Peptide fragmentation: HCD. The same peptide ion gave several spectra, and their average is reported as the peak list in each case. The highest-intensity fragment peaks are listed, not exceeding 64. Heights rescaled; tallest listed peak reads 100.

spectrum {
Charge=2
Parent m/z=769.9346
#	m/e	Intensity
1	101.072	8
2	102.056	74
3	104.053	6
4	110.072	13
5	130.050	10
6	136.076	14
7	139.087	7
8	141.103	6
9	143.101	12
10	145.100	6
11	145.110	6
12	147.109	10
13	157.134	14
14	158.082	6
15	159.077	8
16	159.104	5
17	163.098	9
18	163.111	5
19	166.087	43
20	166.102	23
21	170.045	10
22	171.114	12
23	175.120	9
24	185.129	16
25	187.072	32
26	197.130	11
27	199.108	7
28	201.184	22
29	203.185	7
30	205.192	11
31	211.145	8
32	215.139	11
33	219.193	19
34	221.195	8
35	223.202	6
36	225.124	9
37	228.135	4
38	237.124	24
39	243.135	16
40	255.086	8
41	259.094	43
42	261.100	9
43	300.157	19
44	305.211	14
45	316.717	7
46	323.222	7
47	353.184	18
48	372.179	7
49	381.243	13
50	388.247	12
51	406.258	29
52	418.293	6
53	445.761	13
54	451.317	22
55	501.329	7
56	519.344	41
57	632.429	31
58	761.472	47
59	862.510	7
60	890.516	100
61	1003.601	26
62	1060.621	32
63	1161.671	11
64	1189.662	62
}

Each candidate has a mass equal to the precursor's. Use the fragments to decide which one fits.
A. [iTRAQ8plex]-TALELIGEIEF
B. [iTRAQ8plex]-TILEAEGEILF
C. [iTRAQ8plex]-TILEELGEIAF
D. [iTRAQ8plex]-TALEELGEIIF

Option C, [iTRAQ8plex]-TILEELGEIAF. b and y ions that find a matching peak: 2 for A, 5 for B, 10 for C and 2 for D.

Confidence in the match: near certain
Labelled peaks:
ion	m/z
E immonium	102.056
y1	166.087
y2	237.124
internal-ELG	300.157
intact tag	305.211
internal-LEE	372.179
b1	406.258
b2	519.344
b3	632.429
b4	761.472
a5	862.510
b5	890.516
b6	1003.601
b7	1060.621
a8	1161.671
b8	1189.662